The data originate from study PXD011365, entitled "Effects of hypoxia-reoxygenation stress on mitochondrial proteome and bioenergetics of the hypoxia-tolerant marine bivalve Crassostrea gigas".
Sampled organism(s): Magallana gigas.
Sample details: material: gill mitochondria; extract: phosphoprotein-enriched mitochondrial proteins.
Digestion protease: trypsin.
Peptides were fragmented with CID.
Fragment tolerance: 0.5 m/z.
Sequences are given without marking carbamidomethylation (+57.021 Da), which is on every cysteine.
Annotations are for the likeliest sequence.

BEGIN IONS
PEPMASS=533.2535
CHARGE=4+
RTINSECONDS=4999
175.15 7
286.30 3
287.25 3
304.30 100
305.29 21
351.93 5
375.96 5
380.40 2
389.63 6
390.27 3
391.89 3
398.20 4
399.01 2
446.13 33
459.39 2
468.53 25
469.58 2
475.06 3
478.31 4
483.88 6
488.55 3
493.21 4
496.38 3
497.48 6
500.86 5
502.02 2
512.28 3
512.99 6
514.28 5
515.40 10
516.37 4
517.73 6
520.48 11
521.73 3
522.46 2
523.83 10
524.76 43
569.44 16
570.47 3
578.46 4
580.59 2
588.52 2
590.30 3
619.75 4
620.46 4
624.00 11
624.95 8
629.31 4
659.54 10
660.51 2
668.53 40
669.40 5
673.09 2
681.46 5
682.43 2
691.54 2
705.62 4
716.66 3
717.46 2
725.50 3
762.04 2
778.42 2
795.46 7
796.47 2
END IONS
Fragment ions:
  175.15 y1 +R
  459.39 y3 +M(+15.99)H
  590.30 y4 +M
  569.44 y9²⁺
  668.53 y11²⁺ +PT
  446.13 y11³⁺
  380.40 b3 +LEH
  493.21 b4 +L
  681.46 b6 +GM
  795.46 b7 +N
  659.54 y11-H2O²⁺
  523.83 b10-H2O²⁺
  624.00 b12-H2O²⁺
  682.43 b6 isotope
  796.47 b7 isotope
Interpretation: LEHLGMNPTAEAYLMM(+15.99)HR - uncertain; LEHLGMNPTAEAYLM(+15.99)MHR - outside chance
The site of the modification is ambiguous.